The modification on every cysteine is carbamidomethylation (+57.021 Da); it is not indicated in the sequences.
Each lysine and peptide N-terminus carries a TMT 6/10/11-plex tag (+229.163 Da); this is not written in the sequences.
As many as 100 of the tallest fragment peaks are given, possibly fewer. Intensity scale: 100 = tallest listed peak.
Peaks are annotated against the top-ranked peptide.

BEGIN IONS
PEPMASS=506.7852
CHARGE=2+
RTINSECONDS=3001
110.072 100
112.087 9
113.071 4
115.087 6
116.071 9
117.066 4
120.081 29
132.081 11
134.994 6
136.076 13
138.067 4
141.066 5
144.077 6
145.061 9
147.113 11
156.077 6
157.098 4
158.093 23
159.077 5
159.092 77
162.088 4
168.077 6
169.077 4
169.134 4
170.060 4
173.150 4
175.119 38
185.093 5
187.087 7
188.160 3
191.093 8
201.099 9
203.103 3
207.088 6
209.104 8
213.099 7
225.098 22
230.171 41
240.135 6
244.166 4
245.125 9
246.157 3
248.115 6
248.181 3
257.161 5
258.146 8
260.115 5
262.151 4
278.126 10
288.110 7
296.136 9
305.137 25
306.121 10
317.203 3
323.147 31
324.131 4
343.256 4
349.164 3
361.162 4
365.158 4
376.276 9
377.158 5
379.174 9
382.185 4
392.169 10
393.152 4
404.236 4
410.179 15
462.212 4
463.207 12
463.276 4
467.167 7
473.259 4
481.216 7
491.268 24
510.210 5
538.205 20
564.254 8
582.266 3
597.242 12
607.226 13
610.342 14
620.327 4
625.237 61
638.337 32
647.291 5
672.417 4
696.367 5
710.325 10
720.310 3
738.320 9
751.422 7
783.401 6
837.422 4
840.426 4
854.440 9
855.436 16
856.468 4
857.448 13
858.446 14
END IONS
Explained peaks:
  112.087 imm(R-17)
  120.081 imm(F)
  158.093 y1-17
  175.119 y1
  230.171 tag ion
  245.125 y2-17
  262.151 y2
  317.203 b1
  404.236 b2
  463.276 a3
  473.259 b3-18
  491.268 b3
  610.342 a4
  620.327 b4-18
  638.337 b4
  696.367 y6
  751.422 b5
Top candidate: SSSFISR
Confidence: 98%
Calculated mass: 1011.5552 Da; Precursor mass error: +0.6 ppm; Matched intensity: 23%; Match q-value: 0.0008; Precursor neutral mass: 1011.556 Da; Order not fixed by the main ion series: none

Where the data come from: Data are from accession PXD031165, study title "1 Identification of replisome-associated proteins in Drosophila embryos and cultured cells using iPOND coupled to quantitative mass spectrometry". Source organism: Drosophila melanogaster. The sample: extract: iPOND streptavidin pull-down of EdU-labelled nascent chromatin; multiplexed conditions: EdU pulse and thymidine chase replicates. The digesting enzyme was trypsin. Dissociation method: HCD.